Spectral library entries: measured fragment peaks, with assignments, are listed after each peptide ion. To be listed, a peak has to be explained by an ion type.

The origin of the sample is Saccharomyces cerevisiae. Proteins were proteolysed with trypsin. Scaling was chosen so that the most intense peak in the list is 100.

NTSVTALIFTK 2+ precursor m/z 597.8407
120.081	33	F immonium
129.102	36	y1-H2O
130.086	16	y1-NH3
147.112	22	y1
173.091	10	internal TA
185.128	8	internal AL
188.103	67	a2
198.087	16	b2-H2O
199.072	14	b2-NH3
216.098	93	b2
248.160	35	y2
285.119	45	b3-H2O
286.175	25	internal TAL
288.156	11	internal TSV
303.130	9	b3
395.229	64	y3
399.260	10	internal TALI
508.313	34	y4
621.397	31	y5
669.361	10	b7-H2O
692.435	37	y6
793.482	100	y7
892.543	63	y8
979.583	96	y9
How sure: high, 99%

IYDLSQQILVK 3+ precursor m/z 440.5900
129.102	44	y1-H2O
130.086	42	y1-NH3
136.075	65	Y immonium
147.112	100	y1
246.180	40	y2
249.159	43	a2
277.154	21	b2
359.266	44	y3
392.182	78	b3
472.348	16	y4
711.432	19	y6-NH3
How sure: high, 99%